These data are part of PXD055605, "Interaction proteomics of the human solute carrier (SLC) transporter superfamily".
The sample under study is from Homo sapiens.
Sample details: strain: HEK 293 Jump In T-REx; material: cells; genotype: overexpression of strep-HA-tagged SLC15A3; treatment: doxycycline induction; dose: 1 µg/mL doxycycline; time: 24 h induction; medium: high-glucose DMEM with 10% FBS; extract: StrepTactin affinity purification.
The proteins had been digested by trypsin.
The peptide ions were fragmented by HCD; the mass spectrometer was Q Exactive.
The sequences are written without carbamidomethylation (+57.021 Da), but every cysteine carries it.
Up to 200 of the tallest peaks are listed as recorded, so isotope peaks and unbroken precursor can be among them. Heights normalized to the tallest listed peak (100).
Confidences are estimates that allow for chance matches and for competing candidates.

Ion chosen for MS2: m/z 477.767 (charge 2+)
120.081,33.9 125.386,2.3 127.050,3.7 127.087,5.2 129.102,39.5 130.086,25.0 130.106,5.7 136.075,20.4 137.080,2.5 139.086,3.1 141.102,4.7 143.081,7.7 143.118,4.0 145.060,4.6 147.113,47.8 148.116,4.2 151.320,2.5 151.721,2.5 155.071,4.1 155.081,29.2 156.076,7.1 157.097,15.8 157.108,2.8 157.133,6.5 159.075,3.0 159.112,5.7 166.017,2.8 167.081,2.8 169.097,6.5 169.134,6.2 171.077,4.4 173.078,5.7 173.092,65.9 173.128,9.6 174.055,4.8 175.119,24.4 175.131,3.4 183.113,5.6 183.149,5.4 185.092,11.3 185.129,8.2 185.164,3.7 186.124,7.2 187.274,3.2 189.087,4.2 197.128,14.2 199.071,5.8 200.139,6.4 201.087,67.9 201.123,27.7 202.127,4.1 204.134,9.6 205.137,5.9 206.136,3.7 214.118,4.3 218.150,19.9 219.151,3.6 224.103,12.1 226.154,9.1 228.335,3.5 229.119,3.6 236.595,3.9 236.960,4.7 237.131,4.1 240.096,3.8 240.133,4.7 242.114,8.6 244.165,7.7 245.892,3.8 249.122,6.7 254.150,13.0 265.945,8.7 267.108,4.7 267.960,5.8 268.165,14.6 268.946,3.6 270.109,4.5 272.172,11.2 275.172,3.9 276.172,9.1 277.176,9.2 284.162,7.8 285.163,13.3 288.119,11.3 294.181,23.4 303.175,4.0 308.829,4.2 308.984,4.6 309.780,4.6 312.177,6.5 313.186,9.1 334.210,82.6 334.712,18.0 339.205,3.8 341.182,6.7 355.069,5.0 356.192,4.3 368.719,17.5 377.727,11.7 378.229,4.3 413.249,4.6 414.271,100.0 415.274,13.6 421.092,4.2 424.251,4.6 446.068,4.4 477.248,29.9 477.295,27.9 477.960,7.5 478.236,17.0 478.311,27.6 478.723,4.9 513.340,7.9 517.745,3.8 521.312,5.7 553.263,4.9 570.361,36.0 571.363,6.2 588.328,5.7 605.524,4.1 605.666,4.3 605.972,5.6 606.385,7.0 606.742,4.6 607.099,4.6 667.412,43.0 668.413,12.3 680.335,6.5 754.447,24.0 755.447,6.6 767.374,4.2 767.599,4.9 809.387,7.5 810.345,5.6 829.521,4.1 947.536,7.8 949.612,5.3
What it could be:
1. AESPGVPVAK: very strong
Elemental formula: C42H71N11O14
Calculated monoisotopic mass: 953.5182 Da
Intensity explained: 56%
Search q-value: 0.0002
Protein: Xylosyltransferase 2 (XYLT2, Q9H1B5)
Location: 85-94
Species: Homo sapiens
What each peak is: 414.271 [y4]; 334.210 [y7++]; 201.087 [b2]; 173.092 [a2]; 147.113 [y1]; 667.412 [y7]; 129.102 [y1-H2O]; 570.361 [y6]; 155.081 [PG internal]; 201.123 [y2-NH3]; 130.086 [y1-NH3]; 754.447 [y8]; 218.150 [y2]; 334.712 [y7++ iso1]; 368.719 [y8-H2O++]; 157.097 [GV internal]; 268.165 [PVA internal]; 197.128 [VP internal]; 415.274 [y4 iso1]; 254.150 [PGV internal]; 668.413 [y7 iso1]; 224.103 [SPG-H2O internal]; 377.727 [y8++]; 185.092 [SP internal]; 288.119 [b3]; 242.114 [SPG internal]; 513.340 [y5]; 341.182 [SPGV internal]; 755.447 [y8 iso1]; 200.139 [y2-H2O]; 571.363 [y6 iso1]; 169.134 [VP-CO internal]; 130.106 [y1-H2O iso1]; 521.312 [PGVPVA internal]; 127.087 [PG-CO internal]; 270.109 [b3-H2O]; 378.229 [y8++ iso1]; 148.116 [y1 iso1]; 202.127 [y2-NH3 iso1]; 219.151 [y2 iso1]; 167.081 [SP-H2O internal]